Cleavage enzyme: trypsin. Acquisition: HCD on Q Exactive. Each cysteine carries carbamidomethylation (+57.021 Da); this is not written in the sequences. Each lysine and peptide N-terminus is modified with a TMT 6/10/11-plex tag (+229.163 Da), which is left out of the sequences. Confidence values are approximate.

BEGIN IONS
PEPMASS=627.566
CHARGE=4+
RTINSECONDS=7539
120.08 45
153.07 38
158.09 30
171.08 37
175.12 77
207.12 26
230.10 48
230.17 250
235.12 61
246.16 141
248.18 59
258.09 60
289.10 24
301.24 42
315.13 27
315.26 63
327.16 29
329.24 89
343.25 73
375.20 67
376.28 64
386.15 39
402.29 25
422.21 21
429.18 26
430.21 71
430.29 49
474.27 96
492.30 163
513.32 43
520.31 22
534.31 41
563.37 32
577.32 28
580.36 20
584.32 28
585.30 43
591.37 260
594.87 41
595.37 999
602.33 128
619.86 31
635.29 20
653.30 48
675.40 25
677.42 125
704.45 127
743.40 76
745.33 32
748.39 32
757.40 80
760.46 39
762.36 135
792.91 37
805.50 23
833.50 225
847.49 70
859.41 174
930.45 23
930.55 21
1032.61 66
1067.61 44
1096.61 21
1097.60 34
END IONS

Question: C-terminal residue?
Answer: R, that is, arginine.

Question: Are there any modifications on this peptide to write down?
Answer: Yes, the peptide has oxidation on M9.

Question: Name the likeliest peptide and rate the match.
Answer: VYVIEPHSM(ox)EFAPCQVEAR, probability 0.90

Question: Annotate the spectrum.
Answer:
| m/z | ion |
|---|---|
| 175.12 | y1 +R |
| 246.16 | y2 +A |
| 375.20 | y3 +E |
| 474.27 | y4 +V |
| 602.33 | y5 +Q |
| 762.36 | y6 +C |
| 859.41 | y7 +P |
| 430.21 | y7^2 |
| 930.45 | y8 +A |
| 329.24 | b1 +V |
| 492.30 | b2 +Y |
| 591.37 | b3 +V |
| 704.45 | b4 +I |
| 833.50 | b5 +E |
| 930.55 | b6 +P |
| 1067.61 | b7 +H |
| 534.31 | b7^2 |
| 158.09 | y1-NH3 |
| 584.32 | y5-H2O |
| 585.30 | y5-NH3 |
| 745.33 | y6-NH3 |
| 301.24 | a1 |
| 563.37 | a3 |
| 805.50 | a5 |
| 207.12 | int. PH-CO |
| 230.10 | int. PC-CO |
| 235.12 | int. PH |
| 258.09 | int. PC |
| 289.10 | int. CQ |
| 386.15 | int. PCQ |
| 120.08 | immonium F |
| 230.17 | tag ion |

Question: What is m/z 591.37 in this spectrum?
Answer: At m/z 591.37 the ion is b3, which denotes the first 3 residues (VYV), charge 1+.

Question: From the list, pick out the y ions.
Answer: y1, y2, y3, y4, y5, y6, y7 and y8.

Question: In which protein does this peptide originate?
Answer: Nuclear pore membrane glycoprotein 210 (NUP210, Q8TEM1), residues 530 to 548.